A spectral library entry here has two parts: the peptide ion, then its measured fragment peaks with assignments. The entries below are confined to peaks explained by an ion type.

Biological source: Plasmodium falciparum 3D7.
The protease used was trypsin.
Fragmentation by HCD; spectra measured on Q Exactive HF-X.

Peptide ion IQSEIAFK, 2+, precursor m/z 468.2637
[84.045, 94] "imm. E-H2O"
[84.082, 262] "imm. K-NH3"
[86.097, 1000] "imm. L/I"
[120.081, 163] "imm. F"
[129.103, 213] "y1-H2O"
[147.113, 155] "y1"
[242.151, 74] "b2"
[294.183, 78] "y2"
[330.166, 43] "internal SEI"
[365.220, 75] "y3"
[401.206, 40] "internal SEIA"
[478.305, 51] "y4"
[694.385, 108] "y6"
[805.420, 49] "y7-NH3"
[822.441, 40] "y7"
Est. probability: 0.99